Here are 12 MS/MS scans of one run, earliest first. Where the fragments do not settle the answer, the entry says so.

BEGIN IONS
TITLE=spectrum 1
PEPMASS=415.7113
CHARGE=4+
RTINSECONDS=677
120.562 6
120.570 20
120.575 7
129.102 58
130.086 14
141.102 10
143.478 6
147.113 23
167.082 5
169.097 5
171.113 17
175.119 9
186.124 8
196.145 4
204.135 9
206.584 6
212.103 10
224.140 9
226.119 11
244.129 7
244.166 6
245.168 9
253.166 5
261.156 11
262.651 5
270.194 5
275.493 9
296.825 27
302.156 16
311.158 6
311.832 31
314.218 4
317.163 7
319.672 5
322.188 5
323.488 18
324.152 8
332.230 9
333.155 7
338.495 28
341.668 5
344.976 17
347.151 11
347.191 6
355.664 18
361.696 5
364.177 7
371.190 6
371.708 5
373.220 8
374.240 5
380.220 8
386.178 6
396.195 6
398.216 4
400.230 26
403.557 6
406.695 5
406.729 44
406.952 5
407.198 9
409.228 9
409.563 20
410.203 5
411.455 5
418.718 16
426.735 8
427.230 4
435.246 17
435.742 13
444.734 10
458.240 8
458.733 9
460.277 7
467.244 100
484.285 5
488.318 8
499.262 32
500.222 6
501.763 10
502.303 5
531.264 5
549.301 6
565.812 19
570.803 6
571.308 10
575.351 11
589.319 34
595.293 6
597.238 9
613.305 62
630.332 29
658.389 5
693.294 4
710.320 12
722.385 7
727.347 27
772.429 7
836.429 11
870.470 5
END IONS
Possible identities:
1. IRNDNNPNM[Oxidation]SGVK[Carbamidomethyl]K: 75%
Neutral mass: 1658.816 Da
What each peak is: 129.10 y1-18; 130.09 y1-17; 147.11 y1; 226.12 int. SGV-18; 244.13 int. SGV; 253.17 b2-17; 270.19 b2; 311.83 y8^3+; 314.22 y2-18; 332.23 y2; 355.66 b6-17^2+; 361.70 y6^2+; 364.18 b6^2+; 386.18 int. RND; 410.20 y7-17^2+; 411.46 parent-17^4+; 418.72 y7^2+; 435.25 y8-64^2+; 458.24 y8-18^2+; 458.73 y8-17^2+; 467.24 y8^2+; 488.32 y4; 499.26 b4; 500.22 int. RNDN; 575.35 y5; 595.29 b5-18; 613.31 b5; 658.39 y6-64; 710.32 b6-17; 722.39 y6; 727.35 b6; 772.43 y7-64; 836.43 y7

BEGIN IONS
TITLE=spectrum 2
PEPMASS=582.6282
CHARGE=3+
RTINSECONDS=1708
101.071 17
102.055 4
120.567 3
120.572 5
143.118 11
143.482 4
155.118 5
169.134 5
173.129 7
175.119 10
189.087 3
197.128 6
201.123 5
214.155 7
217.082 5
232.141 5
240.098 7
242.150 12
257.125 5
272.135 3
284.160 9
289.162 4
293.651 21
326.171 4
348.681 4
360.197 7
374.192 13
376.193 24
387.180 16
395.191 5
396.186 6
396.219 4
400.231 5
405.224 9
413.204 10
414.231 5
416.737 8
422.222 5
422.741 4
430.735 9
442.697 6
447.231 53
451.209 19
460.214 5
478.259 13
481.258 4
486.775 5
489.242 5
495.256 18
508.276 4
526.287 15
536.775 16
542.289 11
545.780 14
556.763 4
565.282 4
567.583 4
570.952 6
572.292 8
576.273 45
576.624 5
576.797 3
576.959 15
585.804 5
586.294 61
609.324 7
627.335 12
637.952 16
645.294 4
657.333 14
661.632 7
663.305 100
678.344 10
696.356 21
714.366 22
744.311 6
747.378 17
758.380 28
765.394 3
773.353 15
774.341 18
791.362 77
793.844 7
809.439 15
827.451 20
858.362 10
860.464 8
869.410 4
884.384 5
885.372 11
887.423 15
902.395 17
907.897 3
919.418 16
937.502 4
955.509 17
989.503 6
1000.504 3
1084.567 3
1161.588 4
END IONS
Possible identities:
1. [Delta:H(2)C(2)]-EKELTSLQQSEASNR: 55%
Neutral mass: 1744.863 Da
What each peak is: 101.07 immonium Q; 102.06 immonium E; 173.13 int. SL-28; 175.12 y1; 189.09 int. TS; 201.12 int. SL; 214.16 int. LQ-28; 217.08 int. SE; 242.15 int. LQ; 257.13 int. QQ; 272.14 y2-17; 284.16 b2; 289.16 y2; 348.68 b6-18^2+; 376.19 y3; 387.18 y7-18^2+; 395.19 b3-18; 396.19 y7^2+; 405.22 b7-18^2+; 413.20 b3; 414.23 b7^2+; 447.23 y4; 451.21 y8-18^2+; 460.21 y8^2+; 478.26 b8^2+; 508.28 b4-18; 526.29 b4; 542.29 b9^2+; 576.27 y5; 576.62 parent-18^3+; 576.80 b10-18^2+; 585.80 b10^2+; 609.32 b5-18; 627.34 b5; 645.29 y6-18; 663.31 y6; 696.36 b6-18; 714.37 b6; 773.35 y7-18; 774.34 y7-17; 791.36 y7; 809.44 b7-18; 827.45 b7; 902.40 y8-17; 919.42 y8; 937.50 b8-18; 955.51 b8

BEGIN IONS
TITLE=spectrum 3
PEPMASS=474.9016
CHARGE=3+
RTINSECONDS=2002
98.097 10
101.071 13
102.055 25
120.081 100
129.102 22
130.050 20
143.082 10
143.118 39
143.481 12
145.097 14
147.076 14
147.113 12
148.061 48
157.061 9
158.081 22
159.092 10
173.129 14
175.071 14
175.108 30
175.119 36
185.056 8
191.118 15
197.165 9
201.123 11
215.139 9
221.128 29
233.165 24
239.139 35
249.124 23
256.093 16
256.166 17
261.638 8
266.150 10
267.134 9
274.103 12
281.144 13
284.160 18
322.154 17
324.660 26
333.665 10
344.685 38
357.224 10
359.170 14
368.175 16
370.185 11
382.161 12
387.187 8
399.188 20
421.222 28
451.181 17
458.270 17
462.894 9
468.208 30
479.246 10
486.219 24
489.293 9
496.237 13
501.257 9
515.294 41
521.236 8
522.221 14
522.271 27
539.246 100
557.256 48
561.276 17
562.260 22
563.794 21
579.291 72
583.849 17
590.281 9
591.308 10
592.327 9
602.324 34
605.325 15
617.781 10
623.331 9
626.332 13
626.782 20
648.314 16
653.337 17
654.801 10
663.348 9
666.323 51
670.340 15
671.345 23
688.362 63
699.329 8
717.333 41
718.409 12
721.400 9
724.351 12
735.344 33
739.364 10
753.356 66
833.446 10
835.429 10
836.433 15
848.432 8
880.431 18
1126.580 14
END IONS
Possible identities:
1. [Acetyl]-QIDSALSSGTVM[Oxidation]R: 90%
Error: +0.7 ppm; Organism: Caenorhabditis elegans; Neutral mass: 1421.683 Da
What each peak is: 101.07 immonium Q; 143.08 a1; 175.12 y1; 256.09 int. DSA-18; 256.17 a2; 261.64 y4^2+; 266.15 b2-18; 267.13 b2-17; 274.10 int. DSA; 281.14 y5-18^2+; 284.16 b2; 322.15 y2; 324.66 y6-18^2+; 333.67 y6^2+; 357.22 y3-64; 368.18 y7-18^2+; 382.16 b3-17; 387.19 int. IDSA; 399.19 b3; 421.22 y3; 458.27 y4-64; 468.21 b4-18; 486.22 b4; 515.29 y5-64; 522.27 y4; 539.25 b5-18; 557.26 b5; 561.28 y5-18; 562.26 y5-17; 579.29 y5; 602.32 y6-64; 648.31 y6-18; 666.32 y6; 670.34 b6; 735.34 y7-18; 739.36 b7-18; 753.36 y7; 848.43 y8-18

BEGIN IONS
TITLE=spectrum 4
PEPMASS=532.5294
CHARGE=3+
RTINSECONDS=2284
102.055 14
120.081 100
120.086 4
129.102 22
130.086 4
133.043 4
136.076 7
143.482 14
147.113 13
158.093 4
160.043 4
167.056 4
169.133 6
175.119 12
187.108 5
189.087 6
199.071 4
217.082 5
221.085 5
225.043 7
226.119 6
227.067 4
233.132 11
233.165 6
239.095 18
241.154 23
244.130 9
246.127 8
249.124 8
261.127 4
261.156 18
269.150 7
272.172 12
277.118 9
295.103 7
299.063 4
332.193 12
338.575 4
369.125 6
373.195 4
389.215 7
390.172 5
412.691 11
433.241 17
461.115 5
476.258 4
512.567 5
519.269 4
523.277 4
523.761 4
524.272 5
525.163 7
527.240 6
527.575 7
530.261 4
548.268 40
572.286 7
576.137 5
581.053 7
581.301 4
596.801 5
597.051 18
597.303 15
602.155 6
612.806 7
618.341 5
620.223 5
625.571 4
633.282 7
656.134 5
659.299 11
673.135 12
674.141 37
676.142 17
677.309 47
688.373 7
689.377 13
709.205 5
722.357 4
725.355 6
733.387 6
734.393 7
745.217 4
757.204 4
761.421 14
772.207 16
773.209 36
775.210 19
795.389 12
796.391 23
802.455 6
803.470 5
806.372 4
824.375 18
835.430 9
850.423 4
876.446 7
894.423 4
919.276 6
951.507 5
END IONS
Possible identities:
1. M[Oxidation]LEDDVFEDTANK with an iron(III) ion in place of three protons (+52.911 Da); the site is not settled: 90%
Organism: Caenorhabditis elegans; Neutral mass: 1594.566 Da
What each peak is: 102.06 immonium E; 120.08 immonium F; 129.10 y1-18; 130.09 y1-17; 147.11 y1; 233.13 a2; 244.13 y2-17; 261.13 b2; 261.16 y2; 332.19 y3; 390.17 b3; 412.69 y7^2+; 433.24 y4; 530.26 y5-18; 548.27 y5; 659.30 y6-18; 673.14 b5; 677.31 y6; 772.21 b6; 806.37 y7-18; 824.38 y7; 919.28 b7

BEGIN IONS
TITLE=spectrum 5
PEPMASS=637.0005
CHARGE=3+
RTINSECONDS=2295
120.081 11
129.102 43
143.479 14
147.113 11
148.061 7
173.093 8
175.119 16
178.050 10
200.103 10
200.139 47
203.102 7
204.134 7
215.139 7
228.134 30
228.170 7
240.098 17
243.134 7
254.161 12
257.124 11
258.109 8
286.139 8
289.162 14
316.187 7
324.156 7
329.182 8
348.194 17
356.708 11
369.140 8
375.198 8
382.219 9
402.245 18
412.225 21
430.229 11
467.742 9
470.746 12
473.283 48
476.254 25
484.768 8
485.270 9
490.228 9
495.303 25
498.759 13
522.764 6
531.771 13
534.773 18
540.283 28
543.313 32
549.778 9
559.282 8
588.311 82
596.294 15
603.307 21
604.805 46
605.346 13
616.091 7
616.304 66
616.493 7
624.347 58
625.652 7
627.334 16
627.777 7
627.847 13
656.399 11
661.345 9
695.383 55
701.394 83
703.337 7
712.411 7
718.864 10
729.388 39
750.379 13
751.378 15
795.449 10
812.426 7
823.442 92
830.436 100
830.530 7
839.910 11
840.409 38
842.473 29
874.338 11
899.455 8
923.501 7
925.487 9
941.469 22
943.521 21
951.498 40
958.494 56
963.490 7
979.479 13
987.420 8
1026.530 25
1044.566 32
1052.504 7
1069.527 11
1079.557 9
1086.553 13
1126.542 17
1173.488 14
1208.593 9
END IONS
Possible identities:
1. RPQIEAQQQELDALNR: 75%
Neutral mass: 1907.980 Da
What each peak is: 175.12 y1; 200.10 int. AQ; 200.14 int. LN-28; 215.14 int. IE-28; 228.13 int. LN; 240.10 int. QE-18; 243.13 int. IE; 254.16 b2; 257.12 int. QQ; 258.11 int. QE; 289.16 y2; 348.19 b6^2+; 382.22 b3; 402.25 y3; 412.23 b7^2+; 467.74 b8-17^2+; 470.75 y8-18^2+; 473.28 y4; 476.25 b8^2+; 495.30 b4; 531.77 b9-17^2+; 534.77 y9-18^2+; 540.28 b9^2+; 588.31 y5; 596.29 b10-17^2+; 604.81 b10^2+; 624.35 b5; 661.35 b11^2+; 695.38 b6; 701.39 y6; 718.86 b12^2+; 795.45 a7; 812.43 y7-18; 823.44 b7; 830.44 y7; 923.50 a8; 941.47 y8-17; 951.50 b8; 958.49 y8; 1069.53 y9-17; 1079.56 b9; 1086.55 y9; 1208.59 b10

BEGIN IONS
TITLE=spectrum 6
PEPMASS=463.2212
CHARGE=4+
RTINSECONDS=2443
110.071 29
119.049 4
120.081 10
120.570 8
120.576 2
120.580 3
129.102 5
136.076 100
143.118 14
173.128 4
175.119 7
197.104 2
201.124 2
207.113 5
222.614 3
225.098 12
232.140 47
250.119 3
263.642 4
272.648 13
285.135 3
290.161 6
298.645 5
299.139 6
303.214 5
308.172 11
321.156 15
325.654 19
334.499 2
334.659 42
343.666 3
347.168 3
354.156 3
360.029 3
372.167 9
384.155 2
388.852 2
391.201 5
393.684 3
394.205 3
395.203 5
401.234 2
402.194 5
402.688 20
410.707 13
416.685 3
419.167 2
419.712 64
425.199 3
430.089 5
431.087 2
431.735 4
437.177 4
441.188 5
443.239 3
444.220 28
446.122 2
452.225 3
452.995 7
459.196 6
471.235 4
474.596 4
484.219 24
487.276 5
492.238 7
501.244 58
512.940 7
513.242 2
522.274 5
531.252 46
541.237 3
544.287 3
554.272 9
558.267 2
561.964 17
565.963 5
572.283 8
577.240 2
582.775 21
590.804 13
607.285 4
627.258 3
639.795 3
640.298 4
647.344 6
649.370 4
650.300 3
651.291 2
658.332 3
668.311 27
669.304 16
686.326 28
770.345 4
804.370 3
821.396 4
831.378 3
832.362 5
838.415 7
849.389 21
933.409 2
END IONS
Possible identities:
1. SFHSLNYYGIHSPDGR: 99%
Error: +0.7 ppm; Organism: Caenorhabditis elegans; Neutral mass: 1848.856 Da
What each peak is: 110.07 immonium H; 120.08 immonium F; 136.08 immonium Y; 173.13 int. SL-28; 175.12 y1; 197.10 int. HS-28; 201.12 int. SL; 207.11 a2; 222.61 y4^2+; 225.10 int. HS; 232.14 y2; 285.14 int. FH; 308.17 int. GIH; 325.65 y6-18^2+; 334.50 y9^3+; 334.66 y6^2+; 343.67 b6^2+; 347.17 y3; 354.16 b3-18; 372.17 b3; 384.16 int. YYG; 388.85 y10^3+; 391.20 y7^2+; 395.20 int. GIHS; 410.71 y8-18^2+; 416.69 b7-17^2+; 419.71 y8^2+; 425.20 b7^2+; 437.18 int. HSPD; 441.19 b4-18; 444.22 y4; 452.23 int. HSLN; 459.20 b4; 471.24 int. YGIH; 492.24 y9-18^2+; 501.24 y9^2+; 513.24 y5-18; 531.25 y5; 544.29 a5; 554.27 b5-18; 572.28 b5; 582.78 y10^2+; 639.80 y11^2+; 650.30 y6-18; 658.33 a6; 668.31 y6; 669.30 b6-17; 686.33 b6; 821.40 y8-17; 831.38 b7-18; 832.36 b7-17; 838.42 y8; 849.39 b7

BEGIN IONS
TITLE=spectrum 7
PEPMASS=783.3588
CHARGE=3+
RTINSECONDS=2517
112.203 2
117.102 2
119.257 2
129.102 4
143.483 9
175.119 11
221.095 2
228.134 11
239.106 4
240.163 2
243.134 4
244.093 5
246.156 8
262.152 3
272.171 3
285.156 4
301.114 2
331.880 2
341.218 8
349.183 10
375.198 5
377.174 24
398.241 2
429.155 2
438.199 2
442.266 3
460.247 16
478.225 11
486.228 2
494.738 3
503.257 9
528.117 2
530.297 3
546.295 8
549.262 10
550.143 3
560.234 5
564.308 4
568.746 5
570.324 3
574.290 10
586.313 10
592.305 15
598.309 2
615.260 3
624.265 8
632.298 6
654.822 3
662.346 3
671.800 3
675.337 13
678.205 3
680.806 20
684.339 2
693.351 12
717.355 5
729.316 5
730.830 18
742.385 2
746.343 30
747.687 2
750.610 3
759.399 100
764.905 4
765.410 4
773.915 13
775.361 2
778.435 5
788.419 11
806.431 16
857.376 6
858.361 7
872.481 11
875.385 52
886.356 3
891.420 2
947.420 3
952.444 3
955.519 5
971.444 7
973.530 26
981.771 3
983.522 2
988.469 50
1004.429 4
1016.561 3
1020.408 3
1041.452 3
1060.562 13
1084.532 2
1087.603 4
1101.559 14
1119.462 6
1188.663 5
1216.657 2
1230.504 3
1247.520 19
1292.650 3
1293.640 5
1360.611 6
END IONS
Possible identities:
1. VQLTQM[Oxidation]DDD[Carbamidomethyl]QLLENEQEAR: 40%
2. VQLTQM[Oxidation]D[Carbamidomethyl]DDQLLENEQEAR: 15%
3. VQLTQM[Oxidation]DD[Carbamidomethyl]DQLLENEQEAR: 15%
Neutral mass: 2347.055 Da
What each peak is, taking the likeliest candidate: 175.12 y1; 228.13 b2; 246.16 y2; 341.22 b3; 375.20 y3; 438.20 y7^2+; 442.27 b4; 486.23 y4-17; 494.74 y8^2+; 503.26 y4; 550.14 int. M[Oxidation]DDD[Carbamidomethyl]; 570.32 b5; 632.30 y5; 717.36 b6; 729.32 y6-17; 746.34 y6; 857.38 y7-18; 858.36 y7-17; 875.39 y7; 947.42 b8; 971.44 y8-17; 988.47 y8; 1004.43 y16^2+; 1084.53 y9-17; 1101.56 y9; 1119.46 b9; 1230.50 b10-17; 1247.52 b10; 1360.61 b11

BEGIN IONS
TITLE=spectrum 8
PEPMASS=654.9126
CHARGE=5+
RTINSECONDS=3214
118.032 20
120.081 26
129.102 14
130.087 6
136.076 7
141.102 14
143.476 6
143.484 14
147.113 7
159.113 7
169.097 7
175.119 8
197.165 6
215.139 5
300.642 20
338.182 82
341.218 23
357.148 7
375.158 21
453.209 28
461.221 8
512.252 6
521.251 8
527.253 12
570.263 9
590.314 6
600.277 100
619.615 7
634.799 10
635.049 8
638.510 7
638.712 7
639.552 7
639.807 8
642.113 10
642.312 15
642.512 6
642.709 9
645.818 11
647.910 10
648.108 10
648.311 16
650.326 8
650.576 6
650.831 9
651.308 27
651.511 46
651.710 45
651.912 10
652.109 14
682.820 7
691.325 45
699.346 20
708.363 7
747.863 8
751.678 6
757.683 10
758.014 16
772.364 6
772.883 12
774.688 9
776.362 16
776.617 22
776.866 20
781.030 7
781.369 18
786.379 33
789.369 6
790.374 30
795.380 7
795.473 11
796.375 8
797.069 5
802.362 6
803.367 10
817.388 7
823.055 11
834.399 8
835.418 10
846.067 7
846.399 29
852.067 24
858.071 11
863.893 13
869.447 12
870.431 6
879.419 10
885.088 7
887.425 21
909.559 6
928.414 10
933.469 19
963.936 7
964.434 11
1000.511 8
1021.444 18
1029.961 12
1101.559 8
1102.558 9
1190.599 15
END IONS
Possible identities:
1. [Delta:H(2)C(2)]-AADDRNETGRPATPTM[Oxidation]EADKTLTSVFDYR: 75%
Neutral mass: 3269.527 Da
What each peak is: 120.08 immonium F; 136.08 immonium Y; 141.10 a2; 169.10 b2; 175.12 y1; 215.14 int. TL; 300.64 y4^2+; 338.18 y2; 453.21 y3; 461.22 b13^3+; 527.25 b15^3+; 600.28 y4; 642.11 parent-64^5+; 642.31 parent-64^5+ M+1; 642.51 parent-64^5+ M+2; 642.71 parent-64^5+ M+3; 651.31 parent-18^5+; 651.51 parent-17^5+; 651.71 parent-17^5+ M+1; 651.91 parent-17^5+ M+2; 652.11 parent-17^5+ M+3; 682.82 b13-17^2+; 691.33 b13^2+; 699.35 y5; 708.36 y12^2+; 757.68 b21^3+; 758.01 b21^3+ M+1; 772.88 y13^2+; 781.37 b15-18^2+; 786.38 y6; 790.37 b15^2+; 795.38 b22^3+; 846.40 y14^2+; 858.07 b24^3+; 863.89 b16^2+; 887.43 y7; 928.41 b17^2+; 963.94 b18^2+; 964.43 b18^2+ M+1; 1000.51 y8; 1021.44 b19^2+; 1101.56 y9; 1102.56 y9 M+1

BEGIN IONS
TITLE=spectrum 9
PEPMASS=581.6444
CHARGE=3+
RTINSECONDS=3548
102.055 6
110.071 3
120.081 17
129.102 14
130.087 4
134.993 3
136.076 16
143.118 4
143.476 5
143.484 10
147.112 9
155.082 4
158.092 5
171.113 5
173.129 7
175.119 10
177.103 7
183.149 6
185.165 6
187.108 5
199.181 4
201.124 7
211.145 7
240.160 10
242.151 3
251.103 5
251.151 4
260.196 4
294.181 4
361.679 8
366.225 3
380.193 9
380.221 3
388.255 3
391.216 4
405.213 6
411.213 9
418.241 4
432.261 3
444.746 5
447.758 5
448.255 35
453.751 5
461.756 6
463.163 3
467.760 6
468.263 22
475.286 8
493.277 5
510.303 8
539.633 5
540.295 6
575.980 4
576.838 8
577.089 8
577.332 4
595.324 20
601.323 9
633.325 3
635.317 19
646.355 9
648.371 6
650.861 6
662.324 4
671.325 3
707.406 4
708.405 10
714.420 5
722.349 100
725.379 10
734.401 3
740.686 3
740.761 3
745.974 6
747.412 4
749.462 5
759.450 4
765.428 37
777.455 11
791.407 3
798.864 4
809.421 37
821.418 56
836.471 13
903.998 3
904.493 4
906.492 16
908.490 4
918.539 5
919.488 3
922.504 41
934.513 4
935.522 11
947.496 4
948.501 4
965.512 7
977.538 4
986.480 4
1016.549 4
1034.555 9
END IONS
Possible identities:
1. FK[Carbamidomethyl]VVDYLVSC[Carbamidomethyl]SGALK: 55%
2. [Carbamidomethyl]-FKVVDYLVSC[Carbamidomethyl]SGALK: 15%
Neutral mass: 1741.911 Da
What each peak is, taking the likeliest candidate: 120.08 immonium F; 129.10 y1-18; 130.09 y1-17; 136.08 immonium Y; 147.11 y1; 158.09 b2-18^2+; 187.11 int. VS; 242.15 int. GAL; 260.20 y2; 361.68 y7^2+; 388.26 y4; 405.21 b6^2+; 411.21 y8^2+; 432.26 b3; 461.76 b7^2+; 467.76 y9^2+; 475.29 y5; 635.32 y6; 646.36 b5; 722.35 y7; 791.41 b6-18; 809.42 b6; 821.42 y8; 904.49 b7-18; 922.50 b7

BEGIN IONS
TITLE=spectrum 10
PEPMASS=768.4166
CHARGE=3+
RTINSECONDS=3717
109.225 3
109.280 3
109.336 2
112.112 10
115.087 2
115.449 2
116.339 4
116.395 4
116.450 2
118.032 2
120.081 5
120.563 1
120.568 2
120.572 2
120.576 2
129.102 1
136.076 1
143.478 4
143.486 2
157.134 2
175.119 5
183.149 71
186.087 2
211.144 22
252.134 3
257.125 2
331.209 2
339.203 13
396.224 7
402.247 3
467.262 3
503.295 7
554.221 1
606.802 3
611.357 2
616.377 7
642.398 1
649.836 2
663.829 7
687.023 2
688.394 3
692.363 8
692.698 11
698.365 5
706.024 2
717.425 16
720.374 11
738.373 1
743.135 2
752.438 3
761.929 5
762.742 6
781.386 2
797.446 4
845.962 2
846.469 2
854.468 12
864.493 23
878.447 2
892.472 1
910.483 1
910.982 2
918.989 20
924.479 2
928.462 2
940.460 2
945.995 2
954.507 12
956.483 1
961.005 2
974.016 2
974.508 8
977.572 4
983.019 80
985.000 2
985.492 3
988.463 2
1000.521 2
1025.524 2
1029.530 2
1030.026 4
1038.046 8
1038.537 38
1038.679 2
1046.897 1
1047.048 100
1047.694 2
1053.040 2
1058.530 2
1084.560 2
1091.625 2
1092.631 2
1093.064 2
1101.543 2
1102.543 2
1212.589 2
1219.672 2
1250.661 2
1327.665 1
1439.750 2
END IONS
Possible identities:
1. [Delta:H(2)C(2)]-AIQGAENAFRQNLFTLTAGVR: 85%
Error: +4.2 ppm; Organism: Caenorhabditis elegans; Neutral mass: 2302.228 Da
What each peak is: 120.08 immonium F; 175.12 y1; 183.15 a2; 186.09 int. QG; 211.14 b2; 257.13 int. QGA; 331.21 y3; 339.20 b3; 396.22 b4; 402.25 y4; 467.26 b5; 503.30 y5; 616.38 y6; 663.83 b12^2+; 688.39 y12^2+; 698.37 y19^3+; 717.43 y7; 720.37 b13^2+; 761.93 y13^2+; 762.74 parent-17^3+; 781.39 b8; 797.45 y14^2+; 845.96 y15-17^2+; 846.47 y15-17^2+ M+1; 854.47 y15^2+; 864.49 y8; 910.48 y16-17^2+; 910.98 y16-17^2+ M+1; 918.99 y16^2+; 946.00 y17-17^2+; 954.51 y17^2+; 974.02 y18-18^2+; 974.51 y18-17^2+; 977.57 y9; 983.02 y18^2+; 1038.05 y19-18^2+; 1038.54 y19-17^2+; 1047.05 y19^2+; 1084.56 b10; 1091.63 y10; 1092.63 y10 M+1; 1219.67 y11; 1439.75 b13

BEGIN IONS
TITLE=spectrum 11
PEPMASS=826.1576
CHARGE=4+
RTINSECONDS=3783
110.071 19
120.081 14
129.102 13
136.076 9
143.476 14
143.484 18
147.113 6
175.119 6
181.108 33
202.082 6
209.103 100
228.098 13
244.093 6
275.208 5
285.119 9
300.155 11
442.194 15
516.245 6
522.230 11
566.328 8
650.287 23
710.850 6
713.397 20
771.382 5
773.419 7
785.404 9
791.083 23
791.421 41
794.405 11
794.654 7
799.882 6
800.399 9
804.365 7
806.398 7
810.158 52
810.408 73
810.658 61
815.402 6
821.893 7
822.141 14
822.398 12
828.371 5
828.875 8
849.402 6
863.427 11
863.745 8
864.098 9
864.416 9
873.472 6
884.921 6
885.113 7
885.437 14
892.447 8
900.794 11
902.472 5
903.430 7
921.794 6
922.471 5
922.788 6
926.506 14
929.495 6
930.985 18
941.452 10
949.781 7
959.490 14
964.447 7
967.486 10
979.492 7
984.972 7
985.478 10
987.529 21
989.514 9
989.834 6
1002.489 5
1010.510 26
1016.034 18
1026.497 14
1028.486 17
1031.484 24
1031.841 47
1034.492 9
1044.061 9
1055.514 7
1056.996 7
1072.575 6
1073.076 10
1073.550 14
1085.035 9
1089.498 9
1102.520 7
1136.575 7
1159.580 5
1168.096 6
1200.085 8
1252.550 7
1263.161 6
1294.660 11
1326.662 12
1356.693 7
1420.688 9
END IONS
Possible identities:
1. HAPTDQPGVDAYKQM[Oxidation]LISMLM[Dioxidation]NVFYQKK: 50%
2. HAPTDQPGVDAYKQM[Oxidation]LISM[Dioxidation]LMNVFYQKK: 40%
Organism: Caenorhabditis elegans; Neutral mass: 3300.601 Da
What each peak is, taking the likeliest candidate: 110.07 immonium H; 120.08 immonium F; 129.10 y1-18; 136.08 immonium Y; 147.11 y1; 181.11 a2; 209.10 b2; 275.21 y2; 442.19 int. PTDQ; 522.23 b5; 566.33 y4; 650.29 b6; 710.85 y11^2+; 713.40 y5; 800.40 y19^3+; 804.37 b8; 810.16 parent-64^4+; 810.41 parent-64^4+ M+1; 810.66 parent-64^4+ M+2; 821.89 parent-17^4+; 822.14 parent-17^4+ M+1; 822.40 parent-17^4+ M+2; 828.37 b15^2+; 828.88 b15^2+ M+1; 863.75 b23^3+; 884.92 b16^2+; 885.44 b9-18; 903.43 b9; 926.51 y7; 941.45 b17^2+; 984.97 b18^2+; 985.48 b18^2+ M+1; 1031.84 y26^3+; 1055.51 y27^3+; 1089.50 b11; 1168.10 y19-64^2+; 1200.09 y19^2+; 1252.55 b12; 1294.66 y22-64^2+; 1326.66 y22^2+; 1420.69 y11

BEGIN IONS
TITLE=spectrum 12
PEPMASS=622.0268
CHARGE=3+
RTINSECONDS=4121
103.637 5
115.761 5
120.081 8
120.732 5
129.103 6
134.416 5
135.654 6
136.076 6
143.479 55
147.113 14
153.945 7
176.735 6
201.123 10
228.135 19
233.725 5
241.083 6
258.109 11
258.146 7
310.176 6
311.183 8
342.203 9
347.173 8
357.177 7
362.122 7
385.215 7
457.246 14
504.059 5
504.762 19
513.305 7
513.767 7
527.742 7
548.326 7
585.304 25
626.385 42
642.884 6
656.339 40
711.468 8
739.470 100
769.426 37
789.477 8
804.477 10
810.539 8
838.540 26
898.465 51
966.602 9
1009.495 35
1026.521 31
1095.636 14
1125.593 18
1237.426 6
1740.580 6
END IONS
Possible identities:
1. K[Carbamidomethyl]VIDLIVQELAQFYK: 30%
2. KVID[Carbamidomethyl]LIVQELAQFYK: 25%
3. [Carbamidomethyl]-KVIDLIVQELAQFYK: 15%
Neutral mass: 1863.059 Da
What each peak is, taking the likeliest candidate: 120.08 immonium F; 129.10 y1-18; 136.08 immonium Y; 147.11 y1; 228.14 int. VQ; 258.11 int. QE; 310.18 y2; 342.20 int. IDL; 347.17 int. AQF; 357.18 int. VQE; 385.22 y6^2+; 457.25 y3; 504.76 y8-18^2+; 513.31 b4; 513.77 y8^2+; 548.33 b9^2+; 585.30 y4; 626.39 b5; 656.34 y5; 739.47 b6; 769.43 y6; 810.54 a7; 838.54 b7; 898.47 y7; 966.60 b8; 1009.50 y8-17; 1026.52 y8; 1095.64 b9; 1125.59 y9

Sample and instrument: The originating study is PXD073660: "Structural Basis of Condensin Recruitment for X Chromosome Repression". The material is from Caenorhabditis elegans. Sample conditions: treatment: BS3 cross-linking; dose: 0.5 mM BS3; extract: in-gel trypsin digest of cross-linked bands. Proteolytic enzyme: trypsin. These spectra were measured on Orbitrap Ascend.